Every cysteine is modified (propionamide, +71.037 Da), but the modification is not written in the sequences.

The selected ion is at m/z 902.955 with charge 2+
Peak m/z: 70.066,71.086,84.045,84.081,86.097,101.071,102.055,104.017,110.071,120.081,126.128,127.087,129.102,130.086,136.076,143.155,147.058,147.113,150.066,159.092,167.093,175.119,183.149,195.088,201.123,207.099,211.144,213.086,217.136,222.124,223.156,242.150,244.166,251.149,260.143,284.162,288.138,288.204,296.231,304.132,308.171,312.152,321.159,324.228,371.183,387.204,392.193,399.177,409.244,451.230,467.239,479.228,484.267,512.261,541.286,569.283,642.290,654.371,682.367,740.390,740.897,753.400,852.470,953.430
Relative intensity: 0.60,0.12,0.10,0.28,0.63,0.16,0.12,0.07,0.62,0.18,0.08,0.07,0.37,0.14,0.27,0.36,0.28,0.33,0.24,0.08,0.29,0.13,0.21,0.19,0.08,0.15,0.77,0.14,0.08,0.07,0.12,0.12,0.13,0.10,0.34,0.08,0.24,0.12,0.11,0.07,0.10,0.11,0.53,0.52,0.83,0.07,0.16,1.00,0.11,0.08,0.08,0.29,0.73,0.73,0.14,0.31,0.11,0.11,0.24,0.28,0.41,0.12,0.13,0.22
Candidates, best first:
1. GFGHIGIAVPDVYSACK 0.99
Calculated monoisotopic mass: 1803.8978 Da
Backbone bonds with an ion: 11 of 16
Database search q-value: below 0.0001
From protein: Lactoylglutathione lyase (GLO1, Q04760)
Residues: 124-140
Observed mass: 1803.895 Da
Order not shown by the fragments: G1-H4, P10-V12
Ions assigned:
399.18 → b4
371.18 → a4
484.27 → a5
512.26 → b5
86.10 → immonium L/I
110.07 → immonium H
70.07 → immonium P
321.16 → y2
129.10 → y1-H2O
147.11 → y1
569.28 → b6
479.23 → y4
167.09 → internal GH-CO
84.08 → immonium K-NH3
136.08 → immonium Y
682.37 → b7
953.43 → y8
195.09 → internal GH
120.08 → immonium F
392.19 → y3
130.09 → y1-NH3
213.09 → internal PD
541.29 → a6
852.47 → b9
223.16 → internal HI-CO
242.15 → internal GIA
753.40 → b8
312.15 → internal VPD
642.29 → y5
654.37 → a7
251.15 → internal HI
308.17 → internal GHI
304.13 → y2-NH3

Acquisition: Source species: Homo sapiens. Sample details: strain: SH-SY5Y; material: cell lysate tryptic digest (pooled, untreated cells); treatment: none (unconverted control digest); dose: none. Digestion was done with trypsin. Tandem mass spectra were obtained on Q Exactive.